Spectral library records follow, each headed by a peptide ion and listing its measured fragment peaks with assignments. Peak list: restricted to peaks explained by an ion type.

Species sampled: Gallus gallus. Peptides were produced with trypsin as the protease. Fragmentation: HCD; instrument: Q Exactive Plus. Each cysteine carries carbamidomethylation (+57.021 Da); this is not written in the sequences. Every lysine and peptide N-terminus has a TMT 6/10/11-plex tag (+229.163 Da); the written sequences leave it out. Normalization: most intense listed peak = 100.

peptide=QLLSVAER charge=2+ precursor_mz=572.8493
[175.119,100] "y1"
[230.170,84] "whole tag"
[671.426,34] "b4"
[358.228,33] "b1"
[471.311,25] "b2"
[158.092,22] "y1-NH3"
[787.463,20] "y7"
[584.394,18] "b3"
[841.532,16] "b6"
[770.497,15] "b5"
[330.234,15] "a1"
[674.381,15] "y6"
[563.845,14] "prec-H2O^2+"
[653.415,13] "b4-H2O"
[112.087,11] "R-NH3 immonium"
[564.338,11] "prec-NH3^2+"
[561.296,10] "y5"
[358.173,10] "y3-NH3"
[287.133,10] "y2-NH3"
[752.488,9] "b5-H2O"
[102.055,8] "E immonium"
Confidence: 99%

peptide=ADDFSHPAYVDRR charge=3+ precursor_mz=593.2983
[110.071,100] "H immonium"
[175.118,48] "y1"
[531.260,42] "b3"
[765.358,40] "b5"
[230.169,25] "whole tag"
[438.736,25] "y7^2+"
[678.329,19] "b4"
[331.219,18] "y2"
[747.347,18] "b5-H2O"
[858.454,17] "y7-H2O"
[166.113,16] "y2^2+"
[737.364,14] "a5"
[859.439,11] "y7-NH3"
[169.097,11] "PA internal"
[451.712,9] "b6^2+"
[120.081,9] "F immonium"
[624.316,9] "y10^2+"
[416.234,9] "b2"
[902.411,9] "b6"
[876.458,9] "y7"
[874.420,8] "a6"
[691.349,7] "y5-NH3"
[702.351,7] "PAYVDR internal"
[141.102,7] "PA-CO internal"
[314.191,7] "y2-NH3"
[442.707,7] "b6-H2O^2+"
[332.159,6] "PAY internal"
[136.075,6] "Y immonium"
[884.407,5] "b6-H2O"
[762.381,5] "y6-NH3"
[112.087,5] "R-NH3 immonium"
[587.292,5] "prec-H2O^3+"
[535.756,5] "b8^2+"
[429.731,4] "y7-H2O^2+"
[761.406,4] "y6-H2O"
[313.208,4] "y2-H2O"
[528.288,4] "y4-NH3"
[158.091,3] "y1-NH3"
Confidence: 99%